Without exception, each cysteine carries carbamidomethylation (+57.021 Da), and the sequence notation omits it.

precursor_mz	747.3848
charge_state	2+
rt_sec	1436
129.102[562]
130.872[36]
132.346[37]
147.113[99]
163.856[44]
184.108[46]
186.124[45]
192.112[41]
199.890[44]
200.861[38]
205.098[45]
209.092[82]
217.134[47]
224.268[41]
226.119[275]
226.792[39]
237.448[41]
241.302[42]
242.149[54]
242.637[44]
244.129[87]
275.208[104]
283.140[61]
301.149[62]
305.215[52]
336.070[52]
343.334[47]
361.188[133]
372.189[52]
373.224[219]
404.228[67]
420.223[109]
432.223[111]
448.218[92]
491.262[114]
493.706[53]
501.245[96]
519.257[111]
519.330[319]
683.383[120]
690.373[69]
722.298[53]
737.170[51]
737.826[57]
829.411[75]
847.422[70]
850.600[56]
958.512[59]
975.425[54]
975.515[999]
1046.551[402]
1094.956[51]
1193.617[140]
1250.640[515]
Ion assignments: y8 (975.52), y1-H2O (129.10), y11 (1250.64), y9 (1046.55), y4 (519.33), b2-H2O (226.12), int(PFK) (373.22), y10 (1193.62), a5 (491.26), b5 (519.26), a4 (420.22), y2 (275.21), y1 (147.11), b5-H2O (501.25), b4 (448.22), b2 (244.13), int(KGFA) (404.23), b3 (301.15), b3-H2O (283.14), int(KG) (186.12), int(GF) (205.10)
Peptide matches:
1) DKGFAPTEEPFKK (high, 99%)
Chemical formula: C69H104N16O21; Theoretical neutral mass: 1492.7562 Da; Precursor error: -0.8 ppm; Intensity explained: 71%; Bonds covered: 7 of 12; From protein: Leucine--tRNA ligase (leuS, A5FMG2); Protein positions: 634-646; Protein's organism: Flavobacterium johnsoniae; Precursor neutral mass: 1492.755 Da

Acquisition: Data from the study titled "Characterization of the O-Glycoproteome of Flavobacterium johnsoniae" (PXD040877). The sample originates from Flavobacterium johnsoniae UW101. Sample details: strain: UW101; extract: SDS-PAGE gel bands, trypsin digest. Proteolysis was carried out with trypsin. Analysis was carried out on Orbitrap Fusion Lumos.